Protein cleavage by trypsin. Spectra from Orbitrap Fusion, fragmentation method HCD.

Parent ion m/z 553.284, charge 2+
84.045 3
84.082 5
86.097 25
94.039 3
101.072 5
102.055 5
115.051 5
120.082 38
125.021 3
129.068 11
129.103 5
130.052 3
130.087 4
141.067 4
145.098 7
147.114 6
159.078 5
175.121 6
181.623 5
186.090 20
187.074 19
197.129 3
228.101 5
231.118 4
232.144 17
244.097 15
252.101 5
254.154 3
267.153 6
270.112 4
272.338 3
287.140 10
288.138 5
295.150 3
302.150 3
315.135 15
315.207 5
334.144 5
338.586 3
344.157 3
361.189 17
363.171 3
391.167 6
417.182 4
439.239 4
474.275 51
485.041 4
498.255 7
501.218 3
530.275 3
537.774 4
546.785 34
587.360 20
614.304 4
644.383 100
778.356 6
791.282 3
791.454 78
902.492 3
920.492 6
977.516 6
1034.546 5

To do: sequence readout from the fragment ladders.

Precursor m/z 553.284, charge 2+, neutral mass 1104.553 Da.

Stepping through the y ions from the C-terminus, beginning from water plus a proton (19.018):
y1 175.121: +156.103 = R
y2 232.144: +57.023 = G
y3 361.189: +129.045 = E
y4 474.275: +113.086 = L/I
y5 587.360: +113.085 = L/I
y6 644.383: +57.023 = G
y7 791.454: +147.071 = F
y8 920.492: +129.038 = E
y9 977.516: +57.024 = G
y10 1034.546: +57.030 = G
Final y -> MH+: 71.01 = A

b series, read from the N-terminus, starting from a proton (1.007):
b? 129.068: +128.061 = a gap that could be Q, or A + G
b? 186.090: +57.022 = G
b? 315.135: +129.045 = E

The matched peptide reads AGGEFGILEGR and has a calculated mass of 1104.556 Da. These steps cannot tell L from I.

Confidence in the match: confident
Annotated peaks:
y6: 644.383
y7: 791.454
y4: 474.275
imm. F: 120.082
imm. L/I: 86.097
b3: 186.090
y5: 587.360
internal GE: 187.074
y2: 232.144
y3: 361.189
b4: 315.135
internal GGE: 244.097
b2: 129.068
a4: 287.140
y9: 977.516
internal GGEF: 391.167
y1: 175.121
y8: 920.492
y10: 1034.546
internal GE-CO: 159.078
internal GEF: 334.144
imm. E: 102.055
internal GG: 115.051
a2: 101.072
b7-H2O: 614.304
y8-H2O: 902.492
b6-H2O: 501.218
imm. E-H2O: 84.045